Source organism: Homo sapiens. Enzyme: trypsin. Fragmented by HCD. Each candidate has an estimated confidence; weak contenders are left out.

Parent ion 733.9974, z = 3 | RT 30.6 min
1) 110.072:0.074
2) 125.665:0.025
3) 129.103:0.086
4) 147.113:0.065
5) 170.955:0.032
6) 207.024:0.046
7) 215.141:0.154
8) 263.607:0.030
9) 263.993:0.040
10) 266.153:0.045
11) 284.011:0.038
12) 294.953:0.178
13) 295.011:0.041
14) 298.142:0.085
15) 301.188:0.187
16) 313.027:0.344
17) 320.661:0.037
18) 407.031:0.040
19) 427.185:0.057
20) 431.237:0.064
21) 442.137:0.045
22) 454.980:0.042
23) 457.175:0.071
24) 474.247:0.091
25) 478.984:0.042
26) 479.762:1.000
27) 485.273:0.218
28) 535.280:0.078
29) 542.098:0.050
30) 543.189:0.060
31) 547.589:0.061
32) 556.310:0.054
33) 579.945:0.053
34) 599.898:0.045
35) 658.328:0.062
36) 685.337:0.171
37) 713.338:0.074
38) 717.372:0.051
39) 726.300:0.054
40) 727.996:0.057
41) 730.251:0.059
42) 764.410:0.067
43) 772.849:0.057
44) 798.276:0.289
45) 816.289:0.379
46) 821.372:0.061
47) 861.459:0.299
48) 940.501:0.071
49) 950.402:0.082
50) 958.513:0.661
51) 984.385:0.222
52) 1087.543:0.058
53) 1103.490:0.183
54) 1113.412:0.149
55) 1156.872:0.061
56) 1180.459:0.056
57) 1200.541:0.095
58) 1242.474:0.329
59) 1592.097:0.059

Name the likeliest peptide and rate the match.
* [Acetyl]-M[Oxidation]DHTEGSPAEEPPAHAPSPGK (near certain, 99%)

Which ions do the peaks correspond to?
m/z 147.113: y1
m/z 301.188: y3
m/z 485.273: y5
m/z 556.310: y6
m/z 764.410: y8
m/z 861.459: y9
m/z 431.237: y9++
m/z 958.513: y10
m/z 479.762: y10++
m/z 1087.543: y11
m/z 442.137: b3
m/z 543.189: b4
m/z 816.289: b7
m/z 457.175: b8++
m/z 984.385: b9
m/z 1113.412: b10
m/z 1242.474: b11
m/z 950.402: b18++
m/z 129.103: y1-H2O
m/z 940.501: y10-H2O
m/z 535.280: y11-H2O++
m/z 798.276: b7-H2O
m/z 727.996: prec-H2O+++
m/z 298.142: PAE internal
m/z 427.185: PAEE internal
m/z 474.247: PPAHA internal
m/z 110.072: imm H